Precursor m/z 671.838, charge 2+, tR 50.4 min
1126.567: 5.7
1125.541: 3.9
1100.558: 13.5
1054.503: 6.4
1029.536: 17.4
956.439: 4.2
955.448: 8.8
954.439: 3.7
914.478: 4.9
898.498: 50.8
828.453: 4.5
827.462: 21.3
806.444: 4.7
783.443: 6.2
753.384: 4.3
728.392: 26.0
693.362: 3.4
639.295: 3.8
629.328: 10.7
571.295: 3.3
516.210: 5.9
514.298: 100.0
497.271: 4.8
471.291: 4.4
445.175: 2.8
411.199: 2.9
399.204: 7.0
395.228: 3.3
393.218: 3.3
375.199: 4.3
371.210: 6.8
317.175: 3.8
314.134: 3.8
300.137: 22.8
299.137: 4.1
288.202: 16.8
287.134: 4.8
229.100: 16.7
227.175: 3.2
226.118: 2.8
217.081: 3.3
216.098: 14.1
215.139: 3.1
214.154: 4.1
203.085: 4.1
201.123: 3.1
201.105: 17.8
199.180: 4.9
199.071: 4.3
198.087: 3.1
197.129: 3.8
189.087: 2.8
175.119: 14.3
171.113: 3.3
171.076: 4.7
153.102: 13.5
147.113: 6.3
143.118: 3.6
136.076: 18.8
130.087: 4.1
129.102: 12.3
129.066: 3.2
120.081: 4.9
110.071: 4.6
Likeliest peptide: TDPMAVVDPELR [99%]
Modified residues: none
Matched intensity: 61%
Bonds covered: 9 of 11
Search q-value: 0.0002
Protein: Glucose dehydrogenase [FAD, quinone] (LOC552457, A0A7M7GSU0)
Protein positions: 564-575
Residues the ladder does not order: T1-D2, P9-E10
Ions assigned:
514.30 y4+
898.50 y8+
728.39 y6+
300.14 PMA internal
827.46 y7+
201.11 PM-CO internal
1029.54 y9+
288.20 y2+
229.10 PM internal
175.12 y1+
629.33 y5+
399.20 PMAV internal
516.21 b5+
497.27 y4-NH3+
199.07 b2-H2O+
203.09 MA internal
314.13 b3+
143.12 AV-CO internal
171.11 AV internal
217.08 b2+
445.18 b4+
189.09 a2+

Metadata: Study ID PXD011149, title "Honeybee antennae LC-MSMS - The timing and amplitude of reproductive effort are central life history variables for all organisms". The material is from Apis mellifera. The protein sample was treated with trypsin for digestion. Acquisition instrument: Q Exactive.